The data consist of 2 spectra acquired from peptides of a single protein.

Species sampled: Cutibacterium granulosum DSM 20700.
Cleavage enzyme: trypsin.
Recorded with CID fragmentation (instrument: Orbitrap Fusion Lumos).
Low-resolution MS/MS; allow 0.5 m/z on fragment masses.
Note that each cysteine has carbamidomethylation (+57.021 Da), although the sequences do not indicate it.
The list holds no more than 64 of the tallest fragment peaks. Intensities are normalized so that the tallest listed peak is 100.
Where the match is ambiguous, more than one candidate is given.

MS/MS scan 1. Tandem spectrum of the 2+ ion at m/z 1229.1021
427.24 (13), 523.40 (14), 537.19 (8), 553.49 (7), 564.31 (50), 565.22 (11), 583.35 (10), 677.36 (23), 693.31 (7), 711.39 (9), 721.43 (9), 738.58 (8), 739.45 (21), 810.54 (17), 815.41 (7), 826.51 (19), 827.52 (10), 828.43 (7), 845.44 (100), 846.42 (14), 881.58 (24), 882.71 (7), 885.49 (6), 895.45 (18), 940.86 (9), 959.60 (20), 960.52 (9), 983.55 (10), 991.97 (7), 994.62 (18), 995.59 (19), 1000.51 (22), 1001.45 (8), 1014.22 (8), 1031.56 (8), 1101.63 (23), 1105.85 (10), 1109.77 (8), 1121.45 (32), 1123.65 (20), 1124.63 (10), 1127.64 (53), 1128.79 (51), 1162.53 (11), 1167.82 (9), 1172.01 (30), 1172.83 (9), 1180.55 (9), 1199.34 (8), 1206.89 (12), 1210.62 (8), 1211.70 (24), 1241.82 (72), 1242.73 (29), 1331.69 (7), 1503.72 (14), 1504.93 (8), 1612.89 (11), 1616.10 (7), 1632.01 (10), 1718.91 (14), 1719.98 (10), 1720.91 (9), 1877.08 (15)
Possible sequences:
  DTPGAILASQFDNPANPAIHHDR 99%
Peak assignments:
427.24 13 y3
523.40 14 n/a
537.19 8 n/a
553.49 7 n/a
564.31 50 y4
565.22 11 y4 iso1
583.35 10 n/a
677.36 23 y5
693.31 7 n/a
711.39 9 a8
721.43 9 b8-H2O
738.58 8 n/a
739.45 21 b8
810.54 17 n/a
815.41 7 n/a
826.51 19 b9
827.52 10 n/a
828.43 7 n/a
845.44 100 y7
846.42 14 y7 iso1
881.58 24 n/a
882.71 7 n/a
885.49 6 n/a
895.45 18 y16²⁺
940.86 9 n/a
959.60 20 y8
960.52 9 y8 iso1
983.55 10 n/a
991.97 7 n/a
994.62 18 n/a
995.59 19 n/a
1000.51 22 n/a
1001.45 8 n/a
1014.22 8 n/a
1031.56 8 n/a
1101.63 23 b11
1105.85 10 n/a
1109.77 8 n/a
1121.45 32 y21²⁺
1123.65 20 n/a
1124.63 10 n/a
1127.64 53 y10
1128.79 51 n/a
1162.53 11 n/a
1167.82 9 n/a
1172.01 30 n/a
1172.83 9 n/a
1180.55 9 n/a
1199.34 8 n/a
1206.89 12 n/a
1210.62 8 n/a
1211.70 24 n/a
1241.82 72 y11
1242.73 29 y11 iso1
1331.69 7 n/a
1503.72 14 y13
1504.93 8 n/a
1612.89 11 b16
1616.10 7 n/a
1632.01 10 n/a
1718.91 14 y15
1719.98 10 y15 iso1
1720.91 9 n/a
1877.08 15 n/a

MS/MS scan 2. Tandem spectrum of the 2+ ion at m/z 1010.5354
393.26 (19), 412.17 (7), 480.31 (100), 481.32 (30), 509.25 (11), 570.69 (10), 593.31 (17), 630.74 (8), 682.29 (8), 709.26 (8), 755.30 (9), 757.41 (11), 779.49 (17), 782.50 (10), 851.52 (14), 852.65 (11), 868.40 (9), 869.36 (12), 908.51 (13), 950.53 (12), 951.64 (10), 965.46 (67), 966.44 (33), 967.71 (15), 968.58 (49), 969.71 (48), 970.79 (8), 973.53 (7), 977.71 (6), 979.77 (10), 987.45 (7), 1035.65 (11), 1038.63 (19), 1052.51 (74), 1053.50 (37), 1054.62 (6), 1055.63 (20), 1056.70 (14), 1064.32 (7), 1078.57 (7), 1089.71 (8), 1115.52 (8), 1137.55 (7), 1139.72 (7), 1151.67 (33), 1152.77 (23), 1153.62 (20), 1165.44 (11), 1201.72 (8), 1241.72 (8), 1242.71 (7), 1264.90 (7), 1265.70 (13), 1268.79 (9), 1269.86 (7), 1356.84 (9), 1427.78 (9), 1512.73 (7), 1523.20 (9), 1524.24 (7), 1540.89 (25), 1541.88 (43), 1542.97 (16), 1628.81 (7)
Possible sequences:
  SVVDEILLVSGEDAISFAR 99%
Peak assignments:
393.26 19 y3
412.17 7 n/a
480.31 100 y4
481.32 30 y4 iso1
509.25 11 n/a
570.69 10 n/a
593.31 17 y5
630.74 8 n/a
682.29 8 n/a
709.26 8 n/a
755.30 9 n/a
757.41 11 n/a
779.49 17 y7
782.50 10 n/a
851.52 14 b8-H2O
852.65 11 n/a
868.40 9 n/a
869.36 12 n/a
908.51 13 y8
950.53 12 b9-H2O
951.64 10 n/a
965.46 67 y9
966.44 33 y9 iso1
967.71 15 n/a
968.58 49 b9
969.71 48 n/a
970.79 8 n/a
973.53 7 n/a
977.71 6 n/a
979.77 10 n/a
987.45 7 n/a
1035.65 11 n/a
1038.63 19 n/a
1052.51 74 y10
1053.50 37 y10 iso1
1054.62 6 n/a
1055.63 20 b10
1056.70 14 b10 iso1
1064.32 7 n/a
1078.57 7 n/a
1089.71 8 n/a
1115.52 8 n/a
1137.55 7 n/a
1139.72 7 n/a
1151.67 33 y11
1152.77 23 y11 iso1
1153.62 20 n/a
1165.44 11 n/a
1201.72 8 n/a
1241.72 8 b12
1242.71 7 b12 iso1
1264.90 7 n/a
1265.70 13 n/a
1268.79 9 n/a
1269.86 7 n/a
1356.84 9 b13
1427.78 9 b14
1512.73 7 n/a
1523.20 9 n/a
1524.24 7 n/a
1540.89 25 b15
1541.88 43 n/a
1542.97 16 n/a
1628.81 7 n/a

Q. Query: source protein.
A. Cysteine synthase (H641_03205, U1FCR7).

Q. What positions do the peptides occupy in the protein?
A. DTPGAILASQFDNPANPAIHHDR (136-158), SVVDEILLVSGEDAISFAR (236-254).

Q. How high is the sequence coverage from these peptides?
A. 42 of the 311 residues, or 14%.